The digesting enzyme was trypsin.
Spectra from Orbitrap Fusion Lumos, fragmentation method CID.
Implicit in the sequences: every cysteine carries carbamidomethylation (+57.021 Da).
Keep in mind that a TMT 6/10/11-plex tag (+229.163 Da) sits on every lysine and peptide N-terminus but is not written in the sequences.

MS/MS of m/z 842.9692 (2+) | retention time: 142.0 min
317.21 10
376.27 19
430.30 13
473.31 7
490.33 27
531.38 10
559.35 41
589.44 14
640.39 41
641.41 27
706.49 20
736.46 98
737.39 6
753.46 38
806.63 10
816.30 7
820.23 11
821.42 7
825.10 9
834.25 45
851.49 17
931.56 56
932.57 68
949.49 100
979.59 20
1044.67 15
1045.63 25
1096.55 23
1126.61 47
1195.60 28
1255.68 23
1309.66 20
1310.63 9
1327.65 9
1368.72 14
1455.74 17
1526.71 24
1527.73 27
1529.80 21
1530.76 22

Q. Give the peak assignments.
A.
y1 +K: 376.27
y2 +N: 490.33
y4 +FV: 736.46
y5 +D: 851.49
y6 +Q: 979.59
y7 +F: 1126.61
y8 +E: 1255.68
y9 +L: 1368.72
b1 +S: 317.21
b2 +L: 430.30
b3 +E: 559.35
b6 +FQD: 949.49
b7 +F: 1096.55
b8 +V: 1195.60
b9 +N: 1309.66
y2-17: 473.31

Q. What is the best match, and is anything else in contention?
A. SLEFQDFVNK - very strong